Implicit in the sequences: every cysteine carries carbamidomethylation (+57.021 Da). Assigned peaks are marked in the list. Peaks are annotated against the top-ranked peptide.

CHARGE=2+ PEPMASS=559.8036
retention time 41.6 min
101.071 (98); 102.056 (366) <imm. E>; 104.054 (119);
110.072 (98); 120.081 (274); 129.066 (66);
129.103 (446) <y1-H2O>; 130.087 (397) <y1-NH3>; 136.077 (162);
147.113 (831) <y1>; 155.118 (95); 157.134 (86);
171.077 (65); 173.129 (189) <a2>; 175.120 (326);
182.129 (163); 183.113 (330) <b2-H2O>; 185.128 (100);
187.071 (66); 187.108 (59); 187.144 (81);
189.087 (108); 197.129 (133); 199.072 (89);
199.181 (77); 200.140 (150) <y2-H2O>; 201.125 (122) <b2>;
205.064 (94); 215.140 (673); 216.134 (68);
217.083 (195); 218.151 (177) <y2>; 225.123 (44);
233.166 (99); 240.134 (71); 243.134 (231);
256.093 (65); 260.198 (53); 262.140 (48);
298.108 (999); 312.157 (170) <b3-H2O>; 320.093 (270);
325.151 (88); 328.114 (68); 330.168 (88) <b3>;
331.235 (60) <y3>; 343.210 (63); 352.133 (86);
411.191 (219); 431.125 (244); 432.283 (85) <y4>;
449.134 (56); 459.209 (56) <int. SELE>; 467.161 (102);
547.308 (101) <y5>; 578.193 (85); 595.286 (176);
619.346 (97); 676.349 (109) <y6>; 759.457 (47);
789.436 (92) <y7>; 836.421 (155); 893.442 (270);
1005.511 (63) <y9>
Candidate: LSELEDTLAK, very high
PTMs: none | Calculated mass: 1117.5867 Da | Precursor error: +5.3 ppm | Share of listed intensity explained: 36% | From protein: Uncharacterized protein (HMPREF9195_00084, A0AA87TFZ4) | Residues: 250-259 | Measured neutral mass: 1117.593 Da

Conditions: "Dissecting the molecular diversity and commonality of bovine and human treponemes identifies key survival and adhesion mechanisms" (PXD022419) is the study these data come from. Sample details: organism: Treponema sp. T19; material: cell pellet. Proteins were digested with trypsin. The instrument used was Q Exactive.